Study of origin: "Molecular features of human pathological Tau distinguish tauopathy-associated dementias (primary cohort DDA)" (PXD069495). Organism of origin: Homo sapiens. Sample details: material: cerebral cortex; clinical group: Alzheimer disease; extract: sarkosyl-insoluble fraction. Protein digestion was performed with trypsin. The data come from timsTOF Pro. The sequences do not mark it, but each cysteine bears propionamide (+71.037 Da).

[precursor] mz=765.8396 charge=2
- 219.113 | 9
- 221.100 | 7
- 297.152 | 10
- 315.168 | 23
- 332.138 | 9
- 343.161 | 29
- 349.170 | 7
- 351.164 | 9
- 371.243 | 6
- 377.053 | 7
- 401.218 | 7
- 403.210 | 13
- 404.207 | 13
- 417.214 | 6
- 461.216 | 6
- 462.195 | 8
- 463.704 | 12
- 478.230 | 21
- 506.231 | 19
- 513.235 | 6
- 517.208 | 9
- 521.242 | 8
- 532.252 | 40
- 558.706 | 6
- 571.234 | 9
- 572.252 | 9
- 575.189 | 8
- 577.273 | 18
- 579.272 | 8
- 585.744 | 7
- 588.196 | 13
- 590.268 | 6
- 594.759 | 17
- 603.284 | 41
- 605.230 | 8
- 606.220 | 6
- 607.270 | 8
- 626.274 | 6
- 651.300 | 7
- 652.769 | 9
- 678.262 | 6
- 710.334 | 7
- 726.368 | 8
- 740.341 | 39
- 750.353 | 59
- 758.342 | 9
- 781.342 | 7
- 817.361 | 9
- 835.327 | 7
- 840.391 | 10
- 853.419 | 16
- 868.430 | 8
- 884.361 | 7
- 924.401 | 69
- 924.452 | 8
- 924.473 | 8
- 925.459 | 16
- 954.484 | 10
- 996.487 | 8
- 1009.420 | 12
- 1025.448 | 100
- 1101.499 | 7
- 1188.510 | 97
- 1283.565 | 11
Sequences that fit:
  DGGIYTCFAENNR, probability 0.99
Elemental formula: C64H95N19O23S
Error: +5.1 ppm
Share of listed intensity explained: 56%
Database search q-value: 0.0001
Organism: Homo sapiens
Precursor neutral mass: 1529.665 Da
Peptide ends: one end was not made by the enzyme
Order taken from the database: D1-G3, N11-R13
Annotated peaks:
219.113,FA internal
315.168,a4+
343.161,b4+
403.210,y3+
462.195,FAEN internal
478.230,a5+
506.231,b5+
532.252,y4+
594.759,y9++
603.284,y5+
607.270,b6+
651.300,y10++
750.353,y6+
924.401,y7+
1025.448,y8+
1188.510,y9+